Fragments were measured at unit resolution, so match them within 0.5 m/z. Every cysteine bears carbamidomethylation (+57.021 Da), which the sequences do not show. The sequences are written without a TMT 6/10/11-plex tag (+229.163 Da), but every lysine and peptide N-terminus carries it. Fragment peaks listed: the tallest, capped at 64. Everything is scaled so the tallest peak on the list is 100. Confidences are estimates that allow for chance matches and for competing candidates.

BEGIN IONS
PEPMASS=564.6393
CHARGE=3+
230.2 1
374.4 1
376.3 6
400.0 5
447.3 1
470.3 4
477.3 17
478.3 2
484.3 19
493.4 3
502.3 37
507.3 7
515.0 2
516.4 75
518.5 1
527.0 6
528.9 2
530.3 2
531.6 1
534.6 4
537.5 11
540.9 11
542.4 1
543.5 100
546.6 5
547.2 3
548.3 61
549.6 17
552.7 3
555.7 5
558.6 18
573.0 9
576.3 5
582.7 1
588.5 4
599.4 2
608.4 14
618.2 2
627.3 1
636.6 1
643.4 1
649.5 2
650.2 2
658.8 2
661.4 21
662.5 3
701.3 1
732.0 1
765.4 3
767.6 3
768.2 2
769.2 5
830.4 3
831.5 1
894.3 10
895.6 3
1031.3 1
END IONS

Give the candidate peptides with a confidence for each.
TGETM(ox)EHIATK
Reliability: near certain

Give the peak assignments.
{"y1": 376.3, "y2": 477.3, "y3": 548.3, "y4": 661.4, "y7^2+": 537.5, "y8^2+": 588.5, "b4": 618.2, "b5": 765.4, "b6": 894.3, "b7^2+": 516.4, "b8^2+": 573.0, "b9^2+": 608.4, "b10^2+": 658.8, "y3-H2O": 530.3, "b7-H2O^2+": 507.3, "precursor-H2O^3+": 558.6, "y2 13C": 478.3, "y4 13C": 662.5}

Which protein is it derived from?
Mitochondrial import inner membrane translocase subunit TIM44 (TIM44, Q01852), residues 112 to 122.

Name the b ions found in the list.
b4, b5, b6, b7, b8, b9 and b10.